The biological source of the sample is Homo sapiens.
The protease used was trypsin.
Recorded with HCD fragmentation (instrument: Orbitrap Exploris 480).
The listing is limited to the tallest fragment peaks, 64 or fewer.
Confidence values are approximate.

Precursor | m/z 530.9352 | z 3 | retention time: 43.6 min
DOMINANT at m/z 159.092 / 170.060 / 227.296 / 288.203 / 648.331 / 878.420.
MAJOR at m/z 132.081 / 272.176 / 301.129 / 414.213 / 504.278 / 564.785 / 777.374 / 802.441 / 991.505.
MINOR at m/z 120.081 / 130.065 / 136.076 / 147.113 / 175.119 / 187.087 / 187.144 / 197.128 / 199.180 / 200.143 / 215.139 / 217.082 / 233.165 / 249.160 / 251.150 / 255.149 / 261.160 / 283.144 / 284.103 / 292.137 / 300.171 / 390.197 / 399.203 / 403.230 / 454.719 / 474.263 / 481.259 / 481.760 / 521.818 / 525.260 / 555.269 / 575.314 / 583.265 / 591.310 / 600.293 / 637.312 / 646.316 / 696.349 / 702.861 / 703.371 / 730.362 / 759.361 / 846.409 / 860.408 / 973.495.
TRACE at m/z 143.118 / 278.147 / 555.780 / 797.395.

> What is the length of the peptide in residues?
Peptide length = 13 residues.

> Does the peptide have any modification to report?
No modifications to list.

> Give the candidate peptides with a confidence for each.
1. WIYHLTEGSTDLR (prob. 99%)

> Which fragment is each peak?
y1 +R (175.119), y2 +L (288.203), y3 +D (403.230), y4 +T (504.278), y5 +S (591.310), y6 +G (648.331), y7 +E (777.374), y8 +T (878.420), y9 +L (991.505), y10^2+ +H (564.785), y11^2+ +Y (646.316), y12^2+ +I (702.861), b2 +WI (300.171), b4 +YH (600.293), y7-18 (759.361), y8-18 (860.408), y9-18 (973.495), y10-18^2+ (555.780), y11-18^2+ (637.312), a2 (272.176), precursor-17^3+ (525.260), int LT-28 (187.144), int LT-18 (197.128), int LT (215.139), int TD (217.082), int HL (251.150), int YH (301.129), int IYH (414.213), Imm-Y (136.076), Imm-W (159.092)

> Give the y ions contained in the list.
y1, y2, y3, y4, y5, y6, y7, y8, y9, y10, y11 and y12.

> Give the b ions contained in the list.
b2 and b4.